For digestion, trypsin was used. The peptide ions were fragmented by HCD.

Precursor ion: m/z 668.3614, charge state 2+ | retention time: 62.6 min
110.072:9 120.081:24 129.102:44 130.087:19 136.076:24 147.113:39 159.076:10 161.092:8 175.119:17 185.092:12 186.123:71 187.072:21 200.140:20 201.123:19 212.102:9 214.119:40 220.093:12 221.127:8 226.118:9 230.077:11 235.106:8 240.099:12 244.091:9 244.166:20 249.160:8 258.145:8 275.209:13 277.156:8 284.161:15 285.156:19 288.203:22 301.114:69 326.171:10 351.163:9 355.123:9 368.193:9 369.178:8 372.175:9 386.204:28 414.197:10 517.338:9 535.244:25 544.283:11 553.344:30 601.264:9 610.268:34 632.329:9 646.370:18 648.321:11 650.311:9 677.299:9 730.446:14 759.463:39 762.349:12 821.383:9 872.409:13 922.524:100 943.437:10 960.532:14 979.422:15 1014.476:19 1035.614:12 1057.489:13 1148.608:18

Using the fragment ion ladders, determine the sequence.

With m/z 668.3614 and charge 2+, the precursor has a neutral mass of 1334.708 Da.

In the y series, reading runs from the C-terminus and begins at water plus a proton (19.018):
y1 147.113: +128.095 = K
y2 275.209: +128.096 = K
y4 517.338: +242.129 = a gap that could be E + L/I, or K + N
y5 646.370: +129.032 = E
y6 759.463: +113.093 = L/I
y7 922.524: +163.061 = Y
y8 1035.614: +113.090 = L/I
Remaining mass between the last y ion and MH+: 300.10 = a gap that this step does not resolve

b series | from N-terminus | start H+ (1.007):
b 187.072: +186.065 = a gap that could be W, or A + D, or E + G
b 301.114: +114.042 = N
b 414.197: +113.083 = L/I

Together the steps give {186.065}NLYLE{242.129}KK, with each open stretch written as its mass. I and L are not distinguished.

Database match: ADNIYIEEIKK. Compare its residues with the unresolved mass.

186.065 = AD (calculated 186.064)
242.129 = EI (calculated 242.127)
The whole peptide comes to 1334.708 Da, against 1334.708 measured.

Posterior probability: 99%
Fragment ions:
922.524	y7
301.114	b3
129.102	y1-18
759.463	y6
147.113	y1
386.204	a4
535.244	int YIEE
136.076	imm. Y
187.072	b2
130.087	y1-17
646.370	y5
275.209	y2
1035.614	y8
159.076	a2
414.197	b4
517.338	y4
372.175	int IEE